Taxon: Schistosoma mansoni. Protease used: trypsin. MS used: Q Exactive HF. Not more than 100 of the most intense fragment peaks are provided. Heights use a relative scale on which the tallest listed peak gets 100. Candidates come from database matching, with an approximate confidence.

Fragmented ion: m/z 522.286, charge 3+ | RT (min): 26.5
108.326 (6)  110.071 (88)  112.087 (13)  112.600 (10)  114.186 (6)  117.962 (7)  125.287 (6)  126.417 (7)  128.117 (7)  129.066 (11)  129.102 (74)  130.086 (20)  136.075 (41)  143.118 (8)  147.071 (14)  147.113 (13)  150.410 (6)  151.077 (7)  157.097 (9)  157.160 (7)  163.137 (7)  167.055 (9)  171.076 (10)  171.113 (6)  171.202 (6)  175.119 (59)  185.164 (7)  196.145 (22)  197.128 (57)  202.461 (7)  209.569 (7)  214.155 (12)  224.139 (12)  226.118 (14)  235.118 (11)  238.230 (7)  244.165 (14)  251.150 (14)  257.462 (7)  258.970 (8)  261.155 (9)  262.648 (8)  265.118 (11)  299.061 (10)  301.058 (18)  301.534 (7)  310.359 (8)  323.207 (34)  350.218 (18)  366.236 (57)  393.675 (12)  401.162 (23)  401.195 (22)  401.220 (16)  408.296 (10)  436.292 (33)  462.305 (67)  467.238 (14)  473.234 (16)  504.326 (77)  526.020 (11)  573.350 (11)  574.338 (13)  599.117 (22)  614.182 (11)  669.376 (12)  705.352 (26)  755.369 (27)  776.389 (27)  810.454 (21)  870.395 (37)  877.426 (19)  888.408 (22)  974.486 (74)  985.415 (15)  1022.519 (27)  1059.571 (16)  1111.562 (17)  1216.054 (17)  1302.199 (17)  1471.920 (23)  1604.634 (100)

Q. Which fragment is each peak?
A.
110.071: immonium H
129.102: y1-H2O
974.486: y9
323.207: b3-H2O
436.292: b4-H2O
776.389: y7
705.352: y6
130.086: y1-NH3
350.218: int(VIH)
473.234: y4-NH3
574.338: b5-NH3
147.113: y1
224.139: b2-H2O
214.155: a2
573.350: b5-H2O
261.155: y2

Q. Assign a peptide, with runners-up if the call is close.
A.
- QIVIHPTASQQTNK (0.99)